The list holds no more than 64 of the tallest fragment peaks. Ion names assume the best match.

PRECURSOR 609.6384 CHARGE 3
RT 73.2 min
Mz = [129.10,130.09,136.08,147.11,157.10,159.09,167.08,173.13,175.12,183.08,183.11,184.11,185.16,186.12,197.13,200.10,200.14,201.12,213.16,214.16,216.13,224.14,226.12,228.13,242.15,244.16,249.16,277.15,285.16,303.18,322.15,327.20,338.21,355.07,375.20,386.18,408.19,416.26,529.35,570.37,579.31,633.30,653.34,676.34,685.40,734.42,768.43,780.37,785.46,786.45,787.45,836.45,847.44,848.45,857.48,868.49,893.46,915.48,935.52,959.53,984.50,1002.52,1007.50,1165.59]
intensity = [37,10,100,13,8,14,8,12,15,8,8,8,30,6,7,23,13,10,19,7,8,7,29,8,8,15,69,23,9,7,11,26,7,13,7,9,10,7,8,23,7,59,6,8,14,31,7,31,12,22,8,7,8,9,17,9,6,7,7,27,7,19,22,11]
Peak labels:
129.10: y1-H2O
130.09: y1-NH3
136.08: imm(Y)
147.11: y1
159.09: imm(W)
244.16: y2
249.16: a2
277.15: b2
386.18: AQW internal
570.37: y5
676.34: y11++
685.40: y6
768.43: y7-H2O
786.45: y7
915.48: y8
984.50: y9-H2O
1002.52: y9
1165.59: y10
Best match: YLAQWYSETN[+0.9840]GRIPK
Probability: 0.99
Close rivals: none
Formula: C84H123N21O25; Backbone bonds with an ion: 10 of 14; Measured neutral mass: 1825.893 Da; Order taken from the database: Y1-L2, A3-Q4, G11-I13

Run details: The sample is from Homo sapiens. Sample conditions: material: cultured cells; fraction: HILIC fraction 10. Proteins were cut into peptides with trypsin. How were the ions fragmented? By HCD.